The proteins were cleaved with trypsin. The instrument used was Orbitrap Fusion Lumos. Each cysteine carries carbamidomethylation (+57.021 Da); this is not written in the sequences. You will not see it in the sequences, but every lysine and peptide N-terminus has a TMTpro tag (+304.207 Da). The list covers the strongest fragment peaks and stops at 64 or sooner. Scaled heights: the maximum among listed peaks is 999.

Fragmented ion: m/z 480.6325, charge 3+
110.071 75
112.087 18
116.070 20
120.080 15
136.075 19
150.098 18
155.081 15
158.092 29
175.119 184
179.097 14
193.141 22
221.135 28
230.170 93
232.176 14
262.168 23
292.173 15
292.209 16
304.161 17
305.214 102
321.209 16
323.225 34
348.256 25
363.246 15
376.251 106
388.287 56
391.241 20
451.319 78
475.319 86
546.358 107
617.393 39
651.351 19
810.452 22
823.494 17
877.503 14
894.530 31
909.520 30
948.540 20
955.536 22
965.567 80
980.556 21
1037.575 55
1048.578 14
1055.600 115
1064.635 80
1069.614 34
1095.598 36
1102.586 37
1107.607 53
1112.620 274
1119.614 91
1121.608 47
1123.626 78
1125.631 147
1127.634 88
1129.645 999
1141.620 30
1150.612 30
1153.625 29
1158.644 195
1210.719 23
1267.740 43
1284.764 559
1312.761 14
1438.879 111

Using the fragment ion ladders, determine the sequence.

For precursor m/z 480.6325 and charge 3+: neutral mass 1438.876 Da.

In the y series, reading runs from the C-terminus and begins at water plus a proton (19.018):
y1 175.119: +156.101 = R
y2 304.161: +129.042 = E
y4 823.494: +519.333 = perhaps K(+304.21) + S (order unknown)
y5 894.530: +71.036 = A
y6 965.567: +71.037 = A
y7 1064.635: +99.068 = V
How far from the last y ion to MH+? 375.25 = A with the terminal +304.21

For the b series, read from the N-terminus and start from a proton (1.007):
b1 376.251: +375.244 = A with the terminal +304.21
b2 475.319: +99.068 = V
b3 546.358: +71.039 = A
b4 617.393: +71.035 = A

Combined: AVAA{519.333}ER. These steps give only the mass of each gap.

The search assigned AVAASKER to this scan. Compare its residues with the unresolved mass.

- SK[TMTpro]: calculated 519.334, observed 519.333
Peptide mass: 1438.875 Da (calculated).

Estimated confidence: 99%
Fragment annotation:
Imm-R-NH3: 112.087
y1-NH3: 158.092
y1: 175.119
y2: 304.161
cleaved tag: 305.214
a1: 348.256
b1: 376.251
b2: 475.319
b3: 546.358
b4: 617.393
y4: 823.494
y5-NH3: 877.503
y5: 894.530
y6-NH3: 948.540
y6: 965.567
y7: 1064.635